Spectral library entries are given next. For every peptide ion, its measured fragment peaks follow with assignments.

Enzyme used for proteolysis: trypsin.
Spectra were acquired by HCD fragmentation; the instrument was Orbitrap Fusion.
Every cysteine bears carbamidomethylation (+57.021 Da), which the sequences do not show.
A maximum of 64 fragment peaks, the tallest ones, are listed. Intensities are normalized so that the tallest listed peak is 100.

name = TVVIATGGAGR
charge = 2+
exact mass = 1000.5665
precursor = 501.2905
[101.071, 8] [102.055, 8] [110.071, 17] [120.081, 13] [129.066, 6] [129.102, 100]
[130.086, 17] [136.076, 39] [141.102, 6] [145.097, 6] [147.113, 27] [157.133, 8]
[158.092, 8][y1-NH3] [169.097, 6] [171.076, 8] [173.128, 58][a2] [173.460, 8] [175.119, 23][y1]
[183.113, 7][b2-H2O] [185.165, 17] [186.123, 32] [187.107, 7] [189.087, 10] [199.071, 7]
[200.139, 6] [201.123, 53][b2] [213.160, 8] [215.139, 6] [216.098, 19][internal TGG] [217.082, 15]
[226.082, 7] [244.093, 13] [249.160, 13] [258.145, 6] [262.151, 8] [272.172, 12]
[300.192, 19][b3] [331.176, 8] [349.187, 9] [417.220, 12][y5] [432.256, 17] [464.214, 13]
[504.278, 8] [518.268, 18][y6] [531.289, 6] [541.346, 79] [545.340, 15] [574.320, 9]
[589.305, 43][y7] [603.346, 7] [631.315, 6] [656.373, 16] [660.367, 12] [686.397, 6]
[687.402, 8] [696.815, 10] [702.389, 35][y8] [730.384, 15] [750.415, 6] [761.414, 29]
[785.463, 6] [801.457, 33][y9] [819.435, 34] [900.442, 9]
Confidence in the match: very strong

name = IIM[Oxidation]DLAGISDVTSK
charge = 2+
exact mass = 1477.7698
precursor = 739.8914
[129.102, 25][y1-H2O] [130.086, 12][y1-NH3] [136.076, 31] [147.113, 22][y1] [169.097, 10] [173.128, 8][internal IS-CO]
[173.458, 9] [173.467, 10] [175.119, 12] [180.102, 16] [183.112, 11][internal IS-H2O] [185.165, 10]
[187.144, 9] [197.128, 10] [199.071, 8] [199.107, 8] [199.180, 100][a2] [201.123, 28][internal IS]
[215.139, 11] [227.175, 46][b2] [229.118, 11][internal DL] [230.079, 13] [234.144, 15][y2] [240.134, 11]
[261.126, 13][internal IM[Oxidation]] [261.159, 10] [263.069, 52][internal M[Oxidation]D] [284.124, 12] [289.121, 8] [312.155, 11]
[335.192, 44][y3] [348.158, 9] [374.210, 27][b3] [376.153, 60][internal IM[Oxidation]D] [434.260, 25][y4] [447.190, 17][internal M[Oxidation]DLA]
[489.237, 50][b4] [539.239, 10] [549.286, 11][y5] [560.275, 11] [562.281, 9] [574.326, 10][a5]
[602.321, 9][b5] [636.319, 43][y6] [749.402, 10][y7] [806.424, 92][y8] [809.433, 14] [855.382, 11]
[877.460, 97][y9] [880.466, 16] [881.472, 20] [917.441, 9] [964.486, 14] [990.543, 26][y10]
[1082.513, 12] [1105.570, 32][y11] [1108.577, 14] [1109.583, 18] [1188.604, 19][y12-CH4SO] [1191.608, 9]
[1192.617, 10] [1252.602, 26][y12] [1255.612, 11] [1256.616, 18]
Confidence in the match: very strong